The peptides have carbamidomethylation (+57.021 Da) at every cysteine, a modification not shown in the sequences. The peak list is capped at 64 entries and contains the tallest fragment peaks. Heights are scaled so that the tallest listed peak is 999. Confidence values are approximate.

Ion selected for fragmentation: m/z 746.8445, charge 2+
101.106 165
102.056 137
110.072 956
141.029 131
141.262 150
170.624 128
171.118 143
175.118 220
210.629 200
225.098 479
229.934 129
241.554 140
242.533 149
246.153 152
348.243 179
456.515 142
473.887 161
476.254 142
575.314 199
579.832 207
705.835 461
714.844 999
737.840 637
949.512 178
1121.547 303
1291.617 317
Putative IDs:
* HSM(ox)GDNFLVTEAR: 0.99
Formula: C62H97N19O22S
Calculated mass: 1491.6776 Da
Bond coverage: 7 of 12
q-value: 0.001
Precursor neutral mass: 1491.674 Da
Order taken from the database: H1-S2, G4-D5, N6-L8, T10-E11
Marked peaks: 102.056 = imm E; 110.072 = imm H; 175.118 = y1; 225.098 = b2; 246.153 = y2; 476.254 = y4; 575.314 = y5; 714.844 = parent-CH4SO^2+; 737.840 = parent-H2O^2+; 949.512 = y8; 1121.547 = y10

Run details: Sampled organism(s): Marchantia polymorpha. Experimental condition: run type: fraction series; material: thallus with rhizoids; pooled conditions: Tak-1, Tak-2, Mpfer-1, Mpmri-1; extract: strong cation exchange fractionation; fraction: SCX fraction 8. Proteins were proteolysed with trypsin. Measured on Q Exactive Plus (HCD).